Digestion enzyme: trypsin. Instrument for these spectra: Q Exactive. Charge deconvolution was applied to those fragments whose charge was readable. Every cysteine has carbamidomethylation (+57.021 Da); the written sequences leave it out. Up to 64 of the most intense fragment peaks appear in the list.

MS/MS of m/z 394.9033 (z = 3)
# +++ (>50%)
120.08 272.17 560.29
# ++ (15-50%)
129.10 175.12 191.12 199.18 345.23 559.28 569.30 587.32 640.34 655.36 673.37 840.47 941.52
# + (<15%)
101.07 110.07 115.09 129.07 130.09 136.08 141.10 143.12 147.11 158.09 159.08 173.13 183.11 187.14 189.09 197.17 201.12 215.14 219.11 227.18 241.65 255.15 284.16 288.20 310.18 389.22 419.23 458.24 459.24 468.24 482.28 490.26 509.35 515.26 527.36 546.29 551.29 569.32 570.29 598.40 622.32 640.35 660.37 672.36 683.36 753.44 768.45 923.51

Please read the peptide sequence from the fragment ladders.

The precursor, m/z 394.9033 with charge state 3+, has neutral mass 1181.688 Da.

The y-ion series, read from the C-terminus, with a start of 19.018 (water plus a proton):
y1 175.12: +156.10 = R
y2 288.20: +113.08 = L/I
y3 345.23: +57.03 = G
y4 482.28: +137.05 = H
y5 569.32: +87.04 = S
y6 640.35: +71.03 = A
y7 753.44: +113.09 = L/I
y8 840.47: +87.03 = S
y9 941.52: +101.05 = T
Last y ion to MH+: 241.18 = possibly K + L/I

Combined: {241.18}TSLASHGLR. These steps give only the mass of each gap. Mass does not tell L from I, so L stands for either.

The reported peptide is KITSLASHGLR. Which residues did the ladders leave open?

241.18 Da is KI, whose residues add up to 241.179.
Its calculated mass is 1181.688 Da, and the precursor gives 1181.688.

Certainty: 99%
Explained peaks:
110.07,immonium H
158.09,y1-NH3
175.12,y1
241.65,y4 2+
288.20,y2
345.23,y3
482.28,y4
569.32,y5
640.35,y6
753.44,y7
840.47,y8
923.51,y9-H2O
941.52,y9